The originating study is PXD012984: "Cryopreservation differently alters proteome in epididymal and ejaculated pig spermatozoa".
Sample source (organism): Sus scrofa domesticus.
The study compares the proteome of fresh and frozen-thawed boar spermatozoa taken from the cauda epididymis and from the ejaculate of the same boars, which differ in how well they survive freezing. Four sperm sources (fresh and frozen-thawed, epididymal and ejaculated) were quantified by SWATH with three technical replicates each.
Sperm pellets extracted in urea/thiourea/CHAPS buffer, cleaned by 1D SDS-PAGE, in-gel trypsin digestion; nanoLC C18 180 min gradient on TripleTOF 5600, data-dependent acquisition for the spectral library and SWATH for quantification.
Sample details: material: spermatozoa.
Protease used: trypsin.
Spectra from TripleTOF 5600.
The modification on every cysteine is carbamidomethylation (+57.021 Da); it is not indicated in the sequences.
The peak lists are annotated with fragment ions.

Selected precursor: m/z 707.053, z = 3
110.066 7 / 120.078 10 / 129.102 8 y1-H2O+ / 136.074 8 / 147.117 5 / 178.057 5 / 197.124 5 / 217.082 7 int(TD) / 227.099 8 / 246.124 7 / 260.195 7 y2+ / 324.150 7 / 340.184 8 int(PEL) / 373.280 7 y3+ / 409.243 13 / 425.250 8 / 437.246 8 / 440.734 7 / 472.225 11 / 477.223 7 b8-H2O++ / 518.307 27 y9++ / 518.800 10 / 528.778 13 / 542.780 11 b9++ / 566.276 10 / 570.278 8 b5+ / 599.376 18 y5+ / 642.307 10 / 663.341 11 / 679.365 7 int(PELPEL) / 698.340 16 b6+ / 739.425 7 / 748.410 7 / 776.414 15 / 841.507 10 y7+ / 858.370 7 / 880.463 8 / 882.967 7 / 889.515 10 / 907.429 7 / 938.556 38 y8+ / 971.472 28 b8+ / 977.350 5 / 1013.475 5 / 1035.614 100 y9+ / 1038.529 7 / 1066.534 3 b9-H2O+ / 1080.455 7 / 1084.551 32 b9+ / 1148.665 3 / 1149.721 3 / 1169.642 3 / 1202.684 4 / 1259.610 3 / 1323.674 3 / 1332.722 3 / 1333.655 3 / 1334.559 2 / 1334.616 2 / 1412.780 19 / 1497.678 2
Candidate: PQTDKQICIPPELPELLK, very high
Formula: C95H159N23O29S; Theoretical neutral mass: 2118.1395 Da; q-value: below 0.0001; Protein: Rhophilin associated tail protein 1 (ROPN1, I3LT05); Position in protein: 2-19; Observed mass: 2118.137 Da